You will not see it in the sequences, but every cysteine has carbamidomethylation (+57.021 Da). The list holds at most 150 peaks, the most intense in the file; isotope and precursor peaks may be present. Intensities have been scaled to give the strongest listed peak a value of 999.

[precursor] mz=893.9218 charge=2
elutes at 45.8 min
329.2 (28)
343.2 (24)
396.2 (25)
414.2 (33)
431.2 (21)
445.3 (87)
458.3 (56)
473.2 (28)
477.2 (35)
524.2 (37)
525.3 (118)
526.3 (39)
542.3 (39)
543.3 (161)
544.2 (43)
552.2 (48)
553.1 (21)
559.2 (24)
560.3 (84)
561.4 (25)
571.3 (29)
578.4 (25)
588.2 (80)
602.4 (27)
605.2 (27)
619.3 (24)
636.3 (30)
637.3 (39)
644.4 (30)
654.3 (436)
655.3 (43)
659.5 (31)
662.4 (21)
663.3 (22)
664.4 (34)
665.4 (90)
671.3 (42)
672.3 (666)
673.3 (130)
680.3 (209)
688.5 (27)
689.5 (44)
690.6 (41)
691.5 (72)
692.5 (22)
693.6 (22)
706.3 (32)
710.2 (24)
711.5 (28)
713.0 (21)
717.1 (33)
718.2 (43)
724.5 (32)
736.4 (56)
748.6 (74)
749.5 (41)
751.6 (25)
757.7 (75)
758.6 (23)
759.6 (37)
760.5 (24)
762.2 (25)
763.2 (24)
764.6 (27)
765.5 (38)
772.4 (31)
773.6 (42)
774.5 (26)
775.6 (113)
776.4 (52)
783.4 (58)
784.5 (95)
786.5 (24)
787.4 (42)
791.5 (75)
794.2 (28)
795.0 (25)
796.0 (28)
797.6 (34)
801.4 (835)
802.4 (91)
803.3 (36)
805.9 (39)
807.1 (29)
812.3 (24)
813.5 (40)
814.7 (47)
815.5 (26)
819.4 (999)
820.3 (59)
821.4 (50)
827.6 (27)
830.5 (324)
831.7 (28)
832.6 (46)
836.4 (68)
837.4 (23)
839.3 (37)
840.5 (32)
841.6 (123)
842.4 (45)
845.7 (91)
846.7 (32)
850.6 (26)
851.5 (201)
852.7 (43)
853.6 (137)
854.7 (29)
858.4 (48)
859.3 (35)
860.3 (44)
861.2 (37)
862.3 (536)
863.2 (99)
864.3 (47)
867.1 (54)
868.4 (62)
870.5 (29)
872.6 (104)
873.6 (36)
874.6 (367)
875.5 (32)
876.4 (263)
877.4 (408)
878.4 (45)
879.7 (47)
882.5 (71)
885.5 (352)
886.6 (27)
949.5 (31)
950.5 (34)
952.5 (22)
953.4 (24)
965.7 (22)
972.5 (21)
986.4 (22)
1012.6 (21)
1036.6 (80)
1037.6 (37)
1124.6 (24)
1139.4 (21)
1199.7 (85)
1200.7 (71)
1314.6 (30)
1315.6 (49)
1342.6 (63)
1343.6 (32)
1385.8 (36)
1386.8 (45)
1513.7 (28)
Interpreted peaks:
* 445.3 = y(4)
* 473.2 = b(4)
* 543.3 = y(5)-NH3
* 544.2 = y(5)-NH3 isotope
* 560.3 = y(5)
* 561.4 = y(5) isotope
* 571.3 = b(5)-NH3
* 588.2 = b(5)
* 672.3 = y(6)-NH3
* 673.3 = y(6)-NH3 isotope
* 689.5 = y(6)
* 819.4 = y(7)-NH3
* 836.4 = y(7)
* 837.4 = y(7) isotope
* 949.5 = y(8)
* 1036.6 = y(9)
* 1037.6 = y(9) isotope
* 1199.7 = y(10)
* 1200.7 = y(10) isotope
* 1342.6 = b(11)
* 1343.6 = b(11) isotope
* 1385.8 = y(12)
* 1513.7 = y(13)
Candidates:
#1 CIQAN[+0.9840]YSLM[+15.9949]EN[+0.9840]GKIK - 0.95
Mods: deamidation on N5, oxidation on M9 and deamidation on N11
Chemical formula: C75H123N19O27S2
Calculated mass: 1785.8277 Da
Error: +0.7 ppm
Matched intensity: 25%
Bond coverage: 10 of 14
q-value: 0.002
Organism: Homo sapiens

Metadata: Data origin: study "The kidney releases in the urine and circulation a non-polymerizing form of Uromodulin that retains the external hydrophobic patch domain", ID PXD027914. The sample material stems from Homo sapiens. Experimental condition: method: Orbitrap Fusion Lumos, trypsin digest, CID. Proteolysis was carried out with trypsin. The fragments were produced by CID. The fragment scans are low resolution (about ±0.5 m/z).